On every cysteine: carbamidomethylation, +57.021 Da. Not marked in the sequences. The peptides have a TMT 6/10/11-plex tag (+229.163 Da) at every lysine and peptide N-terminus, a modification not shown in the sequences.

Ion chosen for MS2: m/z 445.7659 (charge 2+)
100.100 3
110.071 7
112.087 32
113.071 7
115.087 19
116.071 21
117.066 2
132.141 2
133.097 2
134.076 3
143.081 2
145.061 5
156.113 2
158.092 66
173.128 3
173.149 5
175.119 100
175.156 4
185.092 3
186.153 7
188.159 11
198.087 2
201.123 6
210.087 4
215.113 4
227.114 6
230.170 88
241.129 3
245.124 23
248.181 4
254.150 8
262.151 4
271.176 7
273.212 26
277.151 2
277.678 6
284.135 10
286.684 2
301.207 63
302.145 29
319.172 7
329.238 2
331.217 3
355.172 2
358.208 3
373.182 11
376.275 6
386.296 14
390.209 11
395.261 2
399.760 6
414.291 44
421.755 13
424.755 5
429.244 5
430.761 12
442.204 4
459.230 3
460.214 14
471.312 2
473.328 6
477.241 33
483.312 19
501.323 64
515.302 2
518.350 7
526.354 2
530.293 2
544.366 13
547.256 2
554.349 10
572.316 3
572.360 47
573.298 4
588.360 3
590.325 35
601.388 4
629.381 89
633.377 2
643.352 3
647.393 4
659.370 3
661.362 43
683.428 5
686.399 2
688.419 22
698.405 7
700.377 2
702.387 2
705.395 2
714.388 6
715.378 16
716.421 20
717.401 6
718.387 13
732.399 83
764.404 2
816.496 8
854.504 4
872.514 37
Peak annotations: 175.119 = y(1) +R, 262.151 = y(2) +S, 319.172 = y(3) +G, 390.209 = y(4) +A, 477.241 = y(5) +S, 590.325 = y(6) +I, 301.207 = b(1) +A, 414.291 = b(2) +I, 501.323 = b(3) +S, 572.360 = b(4) +A, 629.381 = b(5) +G, 158.092 = y(1)-NH3, 245.124 = y(2)-NH3, 302.145 = y(3)-NH3, 373.182 = y(4)-NH3, 459.230 = y(5)-H2O, 460.214 = y(5)-NH3, 572.316 = y(6)-H2O, 573.298 = y(6)-NH3, 483.312 = b(3)-H2O, 554.349 = b(4)-H2O, 698.405 = b(6)-H2O, 273.212 = a(1), 386.296 = a(2), 473.328 = a(3), 544.366 = a(4), 601.388 = a(5), 117.066 = int GS-CO, 145.061 = int GS, 173.128 = int IS-CO, 201.123 = int IS, 112.087 = Imm-R-NH3, 230.170 = whole tag
Rank 1: AISAGSR (confidence 99%)
Mods: only the fixed ones
Molecular formula: C34[13C]4H68N11[15N]O12
Calculated mass: 889.5184 Da
Precursor mass error: -1.3 ppm
Bond coverage: 6 of 6
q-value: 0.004

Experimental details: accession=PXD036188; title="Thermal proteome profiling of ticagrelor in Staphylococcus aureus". The sample was sourced from Staphylococcus aureus. Sample conditions: tmt mix: ticagrelor doses and temperatures (2D thermal proteome profiling). Peptides were generated by digestion with trypsin. Recorded on Q Exactive.